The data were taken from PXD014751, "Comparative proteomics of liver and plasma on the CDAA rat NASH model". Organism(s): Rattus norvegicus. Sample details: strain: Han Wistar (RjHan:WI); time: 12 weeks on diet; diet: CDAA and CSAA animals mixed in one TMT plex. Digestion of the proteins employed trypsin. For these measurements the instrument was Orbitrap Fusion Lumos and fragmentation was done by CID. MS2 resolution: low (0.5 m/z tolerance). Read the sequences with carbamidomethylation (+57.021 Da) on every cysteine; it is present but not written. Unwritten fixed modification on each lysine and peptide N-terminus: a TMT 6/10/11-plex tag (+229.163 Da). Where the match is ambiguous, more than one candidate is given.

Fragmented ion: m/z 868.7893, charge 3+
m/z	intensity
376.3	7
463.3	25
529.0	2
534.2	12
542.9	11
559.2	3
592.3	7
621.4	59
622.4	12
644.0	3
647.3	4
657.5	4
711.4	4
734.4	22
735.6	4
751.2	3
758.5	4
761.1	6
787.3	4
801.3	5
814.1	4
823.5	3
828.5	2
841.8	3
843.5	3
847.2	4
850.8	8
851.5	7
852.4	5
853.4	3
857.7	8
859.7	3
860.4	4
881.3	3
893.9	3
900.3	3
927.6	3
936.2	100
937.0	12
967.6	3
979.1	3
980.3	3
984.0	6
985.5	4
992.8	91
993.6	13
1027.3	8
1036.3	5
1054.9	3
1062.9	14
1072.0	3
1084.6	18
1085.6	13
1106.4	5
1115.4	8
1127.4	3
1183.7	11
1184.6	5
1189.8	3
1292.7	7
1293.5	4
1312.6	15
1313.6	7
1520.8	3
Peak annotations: 376.3 y1, 463.3 y2, 534.2 y3, 621.4 y4, 734.4 y5, 1292.7 y10, 711.4 y11++, 1520.8 y12, 761.1 y12++, 758.5 b5, 985.5 b7, 1084.6 b8, 542.9 b8++, 1183.7 b9, 1312.6 b10, 936.2 b15++, 992.8 b16++, 1062.9 b18-H2O++, 622.4 y4 13C, 735.6 y5 13C, 1085.6 b8 13C, 1184.6 b9 13C, 1313.6 b10 13C
Best candidate: LGEDNINVVEGN(-nh3)EQFISASK
Certainty: 70%
Alternatives: LGEDNINVVEGNEQ(-nh3)FISASK, 5%; something else, 25%